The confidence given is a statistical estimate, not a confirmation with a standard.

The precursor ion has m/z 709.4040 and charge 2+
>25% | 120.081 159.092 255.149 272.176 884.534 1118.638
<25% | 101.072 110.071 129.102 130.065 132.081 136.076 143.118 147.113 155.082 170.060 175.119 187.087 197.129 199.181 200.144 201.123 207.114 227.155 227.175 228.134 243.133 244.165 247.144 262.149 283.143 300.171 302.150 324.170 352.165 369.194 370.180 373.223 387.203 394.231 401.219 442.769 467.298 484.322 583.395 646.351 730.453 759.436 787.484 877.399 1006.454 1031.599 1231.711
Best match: WLSFPGFVPVLR (confidence 0.99)
Modified residues: none | Calculated monoisotopic mass: 1416.7918 Da | Bond coverage: 9 of 11 | Precursor neutral mass: 1416.793 Da
Fragment assignments:
884.534: y8
272.176: a2
1118.638: y10
159.092: imm(W)
120.081: imm(F)
300.171: b2
369.194: b3-H2O
175.119: y1
387.203: b3
484.322: y4
787.484: y7
302.150: internal-FPG
442.769: y8²⁺
1031.599: y9
467.298: y4-NH3
1231.711: y11
401.219: internal-PGFV
730.453: y6
583.395: y5
155.082: internal-PG
201.123: internal-LS
247.144: internal-FV
197.129: internal-VP

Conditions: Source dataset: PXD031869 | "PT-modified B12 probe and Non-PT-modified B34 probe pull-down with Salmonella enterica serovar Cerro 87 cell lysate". Sample from Salmonella enterica subsp. enterica serovar Cerro. Experimental condition: strain: Cerro 87; material: cell lysate pull-down; medium: LB; treatment: PT-modified DNA probe B12 pull-down. Cleavage enzyme: trypsin. Data acquired on Q Exactive.